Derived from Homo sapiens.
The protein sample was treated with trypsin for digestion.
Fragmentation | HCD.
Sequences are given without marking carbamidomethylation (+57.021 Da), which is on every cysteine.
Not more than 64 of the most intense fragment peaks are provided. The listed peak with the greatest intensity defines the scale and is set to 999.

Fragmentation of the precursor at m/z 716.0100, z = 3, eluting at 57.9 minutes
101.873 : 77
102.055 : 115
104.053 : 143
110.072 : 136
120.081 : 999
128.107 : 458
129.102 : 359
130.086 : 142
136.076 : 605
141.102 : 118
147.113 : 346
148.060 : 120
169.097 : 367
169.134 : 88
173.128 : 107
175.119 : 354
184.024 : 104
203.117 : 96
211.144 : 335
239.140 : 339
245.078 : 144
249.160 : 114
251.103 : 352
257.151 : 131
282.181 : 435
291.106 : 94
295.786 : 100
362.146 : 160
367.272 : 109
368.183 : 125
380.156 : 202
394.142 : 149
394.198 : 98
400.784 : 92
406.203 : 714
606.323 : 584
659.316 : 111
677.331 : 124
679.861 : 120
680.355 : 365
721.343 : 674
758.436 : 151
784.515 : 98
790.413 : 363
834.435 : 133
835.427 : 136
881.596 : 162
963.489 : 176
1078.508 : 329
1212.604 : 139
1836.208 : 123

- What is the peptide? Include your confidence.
  [Acetyl]-EHAPSIIFMDEIDSIGSSR [near certain, 99%]

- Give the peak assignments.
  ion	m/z
immonium F	120.081
y4	406.203
y7	721.343
y6	606.323
internal AP	169.097
b7	790.413
y1	175.119
y10	1078.508
b3	380.156
y9	963.489
b3-H2O	362.146
internal FMD	394.142
internal DE	245.078
immonium M	104.053
immonium H	110.072
y8	834.435
b6	677.331
internal AP-CO	141.102
immonium E	102.055
b6-H2O	659.316
b2-H2O	291.106